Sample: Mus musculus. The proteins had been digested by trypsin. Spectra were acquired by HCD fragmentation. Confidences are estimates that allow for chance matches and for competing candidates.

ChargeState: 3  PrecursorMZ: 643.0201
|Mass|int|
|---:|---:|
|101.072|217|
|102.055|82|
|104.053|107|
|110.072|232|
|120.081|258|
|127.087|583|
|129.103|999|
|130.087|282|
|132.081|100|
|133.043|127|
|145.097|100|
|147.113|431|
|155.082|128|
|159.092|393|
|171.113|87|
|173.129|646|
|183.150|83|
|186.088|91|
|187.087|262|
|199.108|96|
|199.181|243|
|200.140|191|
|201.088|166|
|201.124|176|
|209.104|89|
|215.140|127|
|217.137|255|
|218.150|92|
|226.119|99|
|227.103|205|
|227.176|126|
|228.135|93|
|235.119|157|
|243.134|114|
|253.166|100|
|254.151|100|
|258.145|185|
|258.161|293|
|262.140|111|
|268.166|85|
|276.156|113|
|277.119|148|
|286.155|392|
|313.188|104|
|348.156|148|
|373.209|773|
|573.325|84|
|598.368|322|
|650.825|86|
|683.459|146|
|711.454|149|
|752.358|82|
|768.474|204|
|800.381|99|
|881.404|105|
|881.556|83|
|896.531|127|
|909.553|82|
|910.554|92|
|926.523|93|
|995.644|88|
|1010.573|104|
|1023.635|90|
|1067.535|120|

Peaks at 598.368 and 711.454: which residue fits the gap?
The gap is 113.086, which matches leucine or isoleucine (L/I), residue mass 113.084.

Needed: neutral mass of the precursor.
1926.038 Da, where the mass equals 3 times (m/z − 1.00728).

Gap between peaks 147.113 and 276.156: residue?
Observed 129.043, residue mass 129.043, matched to glutamate (E).

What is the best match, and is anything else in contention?
LRTLNLGQNC[+57.0215]IASLPEK
Estimated confidence: almost certain, 99%

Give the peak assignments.
y1 147.113 | y2 276.156 | y3 373.209 | y5 573.325 | b5 598.368 | b6 711.454 | b7 768.474 | b8 896.531 | b9 1010.573 | y1-H2O 129.103 | y1-NH3 130.087 | y2-H2O 258.145 | b2-NH3 253.166 | b2-NH3++ 127.087 | a6 683.459 | Imm-Q 101.072 | Imm-E 102.055 | Imm-C(cam) 133.043

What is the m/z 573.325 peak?
mz=573.325; ion=y5; description=the last 5 residues (SLPEK), charge 1+